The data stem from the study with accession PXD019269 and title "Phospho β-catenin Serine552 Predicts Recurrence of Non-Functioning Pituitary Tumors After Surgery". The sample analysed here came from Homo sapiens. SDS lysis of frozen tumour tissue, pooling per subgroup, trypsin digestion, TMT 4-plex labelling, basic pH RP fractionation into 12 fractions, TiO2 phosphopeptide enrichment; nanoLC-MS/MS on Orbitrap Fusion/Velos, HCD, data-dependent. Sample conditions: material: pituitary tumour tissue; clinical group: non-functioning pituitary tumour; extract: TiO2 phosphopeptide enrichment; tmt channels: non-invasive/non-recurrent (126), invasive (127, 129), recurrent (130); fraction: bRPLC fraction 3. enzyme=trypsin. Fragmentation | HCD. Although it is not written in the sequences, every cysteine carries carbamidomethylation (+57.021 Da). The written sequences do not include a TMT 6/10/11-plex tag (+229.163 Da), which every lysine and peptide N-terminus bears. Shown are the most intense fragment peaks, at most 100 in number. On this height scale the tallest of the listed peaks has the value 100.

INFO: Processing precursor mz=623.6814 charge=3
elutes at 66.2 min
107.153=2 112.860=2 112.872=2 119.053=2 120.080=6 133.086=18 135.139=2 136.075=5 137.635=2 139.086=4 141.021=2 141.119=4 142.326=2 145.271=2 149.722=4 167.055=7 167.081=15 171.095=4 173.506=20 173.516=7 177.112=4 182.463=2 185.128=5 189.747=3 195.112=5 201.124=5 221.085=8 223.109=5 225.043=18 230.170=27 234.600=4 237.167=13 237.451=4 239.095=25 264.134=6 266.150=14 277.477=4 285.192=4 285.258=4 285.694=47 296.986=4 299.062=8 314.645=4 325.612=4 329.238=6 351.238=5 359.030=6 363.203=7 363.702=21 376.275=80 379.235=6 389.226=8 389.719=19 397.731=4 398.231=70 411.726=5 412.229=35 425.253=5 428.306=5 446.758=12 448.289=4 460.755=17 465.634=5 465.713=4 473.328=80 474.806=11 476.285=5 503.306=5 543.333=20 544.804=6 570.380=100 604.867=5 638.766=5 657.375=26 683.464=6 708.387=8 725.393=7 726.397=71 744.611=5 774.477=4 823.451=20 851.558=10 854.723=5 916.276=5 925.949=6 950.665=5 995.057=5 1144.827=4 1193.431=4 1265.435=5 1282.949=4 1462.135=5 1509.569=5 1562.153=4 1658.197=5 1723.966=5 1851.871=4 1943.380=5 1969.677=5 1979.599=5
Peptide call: VVDNS[+79.9663]PPPALPPK
P(correct): 99%
Lower-ranked matches: none
Modified residues: phosphorylation on S5; Monoisotopic mass: 1868.0214 Da; Precursor error: +0.5 ppm; Matched intensity: 49%; Backbone bonds with an ion: 10 of 12; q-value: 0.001; From protein: Rap guanine nucleotide exchange factor 1 (RAPGEF1, Q13905); Protein positions: 277-289; Species: Homo sapiens; Precursor neutral mass: 1868.022 Da
Fragment ions: 570.380 (y(3)) | 473.328 (y(2)) | 376.275 (y(1)) | 726.397 (b(5)-H3PO4) | 285.694 (y(3)++) | 230.170 (cleaved tag) | 657.375 (b(4)) | 543.333 (b(3)) | 823.451 (b(6)-H3PO4) | 266.150 (internal PPA) | 237.167 (y(2)++) | 474.806 (y(7)++) | 851.558 (y(6)) | 363.203 (internal PPPA) | 683.464 (y(4)) | 329.238 (b(1)) | 379.235 (internal PPAL) | 195.112 (internal PP) | 428.306 (b(2)) | 185.128 (internal AL) | 476.285 (internal PPPAL)